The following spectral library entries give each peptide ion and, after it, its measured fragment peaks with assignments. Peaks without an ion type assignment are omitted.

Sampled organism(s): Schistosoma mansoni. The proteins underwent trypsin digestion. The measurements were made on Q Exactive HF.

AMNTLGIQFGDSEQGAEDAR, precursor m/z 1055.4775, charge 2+
175.090; 50 <a2> | 175.119; 59 <y1> | 188.102; 28 <NT-CO internal> | 198.087; 92 <NT-H2O internal> |
203.084; 65 <b2> | 215.141; 27 <TL internal> | 216.098; 52 <NT internal> | 246.090; 26 <MN internal> |
246.156; 497 <y2> | 299.173; 45 <GIQ internal> | 317.127; 48 <b3> | 361.182; 41 <y3> |
400.164; 137 <b4-H2O> | 418.174; 124 <b4> | 513.248; 111 <b5-H2O> | 571.258; 60 <b6-NH3> |
618.284; 125 <y6> | 684.337; 42 <b7-NH3> | 746.339; 71 <y7> | 962.416; 477 <y9> |
1134.464; 833 <y11> | 1281.527; 1000 <y12> | 1391.581; 84 <y13-H2O> | 1392.568; 613 <y13-NH3> |
1409.586; 695 <y13> | 1522.674; 158 <y14> | 1562.681; 130 <y15-NH3> | 1579.696; 638 <y15>
Confidence in the match: firm

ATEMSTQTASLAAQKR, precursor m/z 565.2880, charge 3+
145.097; 242 <a2> | 155.081; 201 <b2-H2O> | 171.076; 43 <ST-H2O internal> | 173.092; 151 <b2> |
175.119; 168 <y1> | 189.086; 27 <ST internal> | 203.102; 82 <TE-CO internal> | 213.087; 34 <TE-H2O internal> |
231.097; 46 <TE internal> | 284.124; 186 <b3-H2O> | 302.133; 43 <b3> | 343.198; 89 <ASLA internal> |
431.272; 75 <y3> | 502.308; 202 <y4> | 573.345; 480 <y5> | 631.349; 45 <y12 2+> |
686.429; 215 <y6> | 773.461; 1000 <y7> | 844.498; 714 <y8> | 945.545; 850 <y9> |
1056.586; 58 <y10-NH3> | 1073.607; 97 <y10> | 1174.648; 59 <y11> | 1261.683; 38 <y12>
Confidence in the match: firm

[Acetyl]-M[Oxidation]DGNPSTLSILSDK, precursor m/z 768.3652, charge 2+
129.102; 91 <y1-H2O> | 130.087; 60 <y1-NH3> | 147.113; 124 <y1> | 162.058; 67 <a1> |
190.053; 852 <b1> | 268.127; 68 <PST-H2O internal> | 286.140; 60 <PST internal> | 287.097; 102 <DGN internal> |
305.080; 116 <b2> | 349.172; 99 <y3> | 412.145; 60 <b4-CH4SO> | 462.254; 205 <y4> |
486.252; 86 <PSTLS internal> | 662.370; 148 <y6> | 876.500; 177 <y8> | 1060.581; 1000 <y10>
Confidence in the match: firm

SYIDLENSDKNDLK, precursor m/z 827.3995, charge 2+
129.102; 195 <y1-H2O> | 130.086; 61 <y1-NH3> | 136.075; 218 <Imm-Y> | 147.113; 304 <y1> |
223.107; 1000 <a2> | 229.118; 55 <ID internal> | 251.102; 556 <b2> | 260.196; 269 <y2> |
461.202; 118 <b4-H2O> | 479.214; 83 <b4> | 617.358; 74 <y5> | 819.417; 72 <y7> |
933.464; 179 <y8> | 1062.500; 102 <y9> | 1290.622; 101 <y11>
Confidence in the match: firm